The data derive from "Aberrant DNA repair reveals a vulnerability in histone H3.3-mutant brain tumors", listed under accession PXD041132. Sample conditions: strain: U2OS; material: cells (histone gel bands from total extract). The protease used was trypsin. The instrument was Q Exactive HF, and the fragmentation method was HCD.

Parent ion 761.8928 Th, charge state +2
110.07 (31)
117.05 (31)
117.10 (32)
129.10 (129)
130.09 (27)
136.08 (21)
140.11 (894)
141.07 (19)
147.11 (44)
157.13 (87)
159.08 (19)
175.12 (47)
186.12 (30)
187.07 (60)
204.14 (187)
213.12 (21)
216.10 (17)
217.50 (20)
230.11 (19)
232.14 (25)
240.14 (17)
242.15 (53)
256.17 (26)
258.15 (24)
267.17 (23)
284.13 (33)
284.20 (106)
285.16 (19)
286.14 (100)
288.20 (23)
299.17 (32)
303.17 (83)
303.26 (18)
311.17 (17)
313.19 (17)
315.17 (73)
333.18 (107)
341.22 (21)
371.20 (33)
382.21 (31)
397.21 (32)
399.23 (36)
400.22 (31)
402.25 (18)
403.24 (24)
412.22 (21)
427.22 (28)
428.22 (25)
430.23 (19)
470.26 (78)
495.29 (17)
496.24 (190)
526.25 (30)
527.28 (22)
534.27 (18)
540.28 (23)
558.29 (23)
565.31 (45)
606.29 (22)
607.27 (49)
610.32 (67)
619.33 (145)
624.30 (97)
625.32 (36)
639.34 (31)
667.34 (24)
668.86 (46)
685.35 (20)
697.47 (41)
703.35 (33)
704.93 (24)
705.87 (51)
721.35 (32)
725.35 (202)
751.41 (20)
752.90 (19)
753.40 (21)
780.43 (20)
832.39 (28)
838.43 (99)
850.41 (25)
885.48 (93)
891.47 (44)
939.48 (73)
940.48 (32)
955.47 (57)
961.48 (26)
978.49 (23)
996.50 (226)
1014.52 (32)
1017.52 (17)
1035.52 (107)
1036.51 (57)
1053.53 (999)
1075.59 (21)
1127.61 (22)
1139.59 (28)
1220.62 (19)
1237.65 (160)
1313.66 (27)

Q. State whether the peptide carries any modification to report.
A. Yes. Mods: propionylation on K4.

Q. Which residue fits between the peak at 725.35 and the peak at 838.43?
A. Observed 113.08, residue mass 113.08, matched to leucine or isoleucine (L/I).

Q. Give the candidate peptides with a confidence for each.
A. ADVK(prop)GGTLTQYEGK, probability 0.90

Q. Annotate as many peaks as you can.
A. 129.10 = y1-H2O, 130.09 = y1-NH3, 136.08 = imm(Y), 147.11 = y1, 159.08 = a2, 186.12 = y2-H2O, 187.07 = b2, 204.14 = y2, 216.10 = GGT internal, 230.11 = TQ internal, 242.15 = K(prop)G internal, 258.15 = a3, 284.20 = VK(prop) internal, 286.14 = b3, 299.17 = K(prop)GG internal, 315.17 = y3-H2O, 333.18 = y3, 341.22 = VK(prop)G internal, 399.23 = DVK(prop) internal, 400.22 = K(prop)GGT internal, 470.26 = b4, 496.24 = y4, 527.28 = b5, 606.29 = y5-H2O, 607.27 = y5-NH3, 610.32 = y11-H2O++, 619.33 = y11++, 624.30 = y5, 667.34 = b7-H2O, 668.86 = y12++, 685.35 = b7, 725.35 = y6, 780.43 = b8-H2O, 838.43 = y7, 939.48 = y8, 978.49 = y9-H2O, 996.50 = y9, 1035.52 = y10-H2O, 1036.51 = y10-NH3, 1053.53 = y10, 1220.62 = y11-NH3, 1237.65 = y11